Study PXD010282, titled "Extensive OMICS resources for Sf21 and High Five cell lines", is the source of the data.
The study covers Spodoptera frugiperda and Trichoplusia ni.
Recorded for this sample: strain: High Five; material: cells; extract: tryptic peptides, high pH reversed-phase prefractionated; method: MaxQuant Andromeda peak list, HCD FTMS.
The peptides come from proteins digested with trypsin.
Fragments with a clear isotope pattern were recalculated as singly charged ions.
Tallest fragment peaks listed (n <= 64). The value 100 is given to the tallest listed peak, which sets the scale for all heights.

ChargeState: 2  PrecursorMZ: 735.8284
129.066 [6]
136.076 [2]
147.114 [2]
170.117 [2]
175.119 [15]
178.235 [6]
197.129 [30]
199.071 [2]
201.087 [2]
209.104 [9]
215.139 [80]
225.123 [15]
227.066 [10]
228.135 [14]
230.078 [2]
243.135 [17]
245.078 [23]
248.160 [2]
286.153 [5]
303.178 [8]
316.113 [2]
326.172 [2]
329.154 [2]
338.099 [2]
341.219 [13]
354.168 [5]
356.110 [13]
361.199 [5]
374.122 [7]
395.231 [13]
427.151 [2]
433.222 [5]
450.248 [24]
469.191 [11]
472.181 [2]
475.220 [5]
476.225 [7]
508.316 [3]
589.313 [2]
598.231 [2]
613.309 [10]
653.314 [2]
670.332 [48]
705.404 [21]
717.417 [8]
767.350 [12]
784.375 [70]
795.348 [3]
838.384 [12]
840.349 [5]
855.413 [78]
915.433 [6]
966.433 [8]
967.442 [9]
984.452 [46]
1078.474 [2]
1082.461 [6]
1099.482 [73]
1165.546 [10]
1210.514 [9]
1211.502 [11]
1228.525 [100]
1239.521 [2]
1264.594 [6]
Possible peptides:
#1 EIEDEANGYFQR: almost certain, 99%
PTMs: none | Mass error: -0.0 ppm | Explained intensity: 77% | Observed mass: 1469.642 Da
Assignments: 175.119 (y(1) +R); 303.178 (y(2) +Q); 450.248 (y(3) +F); 613.309 (y(4) +Y); 670.332 (y(5) +G); 784.375 (y(6) +N); 855.413 (y(7) +A); 984.452 (y(8) +E); 1099.482 (y(9) +D); 1228.525 (y(10) +E); 243.135 (b(2) +EI); 286.153 (y(2)-NH3); 433.222 (y(3)-NH3); 767.350 (y(6)-NH3); 838.384 (y(7)-NH3); 1082.461 (y(9)-NH3); 1210.514 (y(10)-H2O); 1211.502 (y(10)-NH3); 225.123 (b(2)-H2O); 354.168 (b(3)-H2O); 469.191 (b(4)-H2O); 598.231 (b(5)-H2O); 215.139 (a(2)); 201.087 (internal EA); 227.066 (internal ED-H2O); 245.078 (internal ED); 316.113 (internal DEA); 356.110 (internal EDE-H2O); 374.122 (internal EDE); 136.076 (imm(Y))